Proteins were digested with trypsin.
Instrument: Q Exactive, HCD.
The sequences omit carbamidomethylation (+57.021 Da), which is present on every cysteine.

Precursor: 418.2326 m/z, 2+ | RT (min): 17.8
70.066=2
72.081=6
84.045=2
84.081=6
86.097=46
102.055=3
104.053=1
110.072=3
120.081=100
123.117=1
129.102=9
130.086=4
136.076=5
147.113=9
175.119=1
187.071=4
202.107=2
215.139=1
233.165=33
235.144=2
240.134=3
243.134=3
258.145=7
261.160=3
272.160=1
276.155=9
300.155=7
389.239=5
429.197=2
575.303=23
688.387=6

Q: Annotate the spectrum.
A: 120.081 = imm F, 86.097 = imm L/I, 233.165 = a2, 575.303 = y5, 276.155 = y2, 129.102 = y1-H2O, 147.113 = y1, 300.155 = LGE internal, 258.145 = y2-H2O, 688.387 = y6, 84.081 = imm K-NH3, 389.239 = y3, 187.071 = GE internal, 130.086 = y1-NH3, 243.134 = EI internal, 261.160 = b2, 102.055 = imm E, 429.197 = GEIE internal, 84.045 = imm E-H2O, 215.139 = EI-CO internal

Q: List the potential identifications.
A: {"FLGEIEK": 0.98}

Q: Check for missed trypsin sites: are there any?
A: Missed sites: 0.